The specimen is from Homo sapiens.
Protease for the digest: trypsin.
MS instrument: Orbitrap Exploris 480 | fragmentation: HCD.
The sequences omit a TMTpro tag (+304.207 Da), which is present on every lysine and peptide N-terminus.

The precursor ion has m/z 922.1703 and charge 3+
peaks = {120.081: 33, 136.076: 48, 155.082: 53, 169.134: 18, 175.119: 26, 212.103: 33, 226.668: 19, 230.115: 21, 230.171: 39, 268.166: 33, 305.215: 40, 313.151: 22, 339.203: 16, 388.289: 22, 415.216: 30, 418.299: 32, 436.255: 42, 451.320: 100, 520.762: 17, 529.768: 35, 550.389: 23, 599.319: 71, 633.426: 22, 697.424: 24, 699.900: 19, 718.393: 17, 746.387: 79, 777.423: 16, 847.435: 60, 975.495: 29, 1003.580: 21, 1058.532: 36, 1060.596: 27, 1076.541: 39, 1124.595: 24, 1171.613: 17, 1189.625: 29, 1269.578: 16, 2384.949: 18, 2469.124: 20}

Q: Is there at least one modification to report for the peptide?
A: Yes, as follows: oxidation on M18.

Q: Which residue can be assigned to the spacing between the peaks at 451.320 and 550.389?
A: The observed gap, 99.069, agrees with the residue mass of valine (V), 99.068.

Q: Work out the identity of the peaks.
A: y1 (451.320) | y2 (550.389) | y3 (697.424) | y8 (1124.595) | b1 (436.255) | b2 (599.319) | b3 (746.387) | b4 (847.435) | b5 (975.495) | b6 (1076.541) | b7 (1189.625) | y3-CH4SO (633.426) | y7-CH4SO (1003.580) | y8-CH4SO (1060.596) | b6-H2O (1058.532) | b7-H2O (1171.613) | a3 (718.393) | internal PG (155.082) | internal TQ-H2O (212.103) | internal TQ (230.115) | internal LPG (268.166) | internal AGPS (313.151) | internal PGLA (339.203) | immonium F (120.081) | immonium Y (136.076) | cleaved tag (305.215)

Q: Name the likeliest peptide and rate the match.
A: MYFTQTLLPGLAGPSGEM(ox)VK, almost certain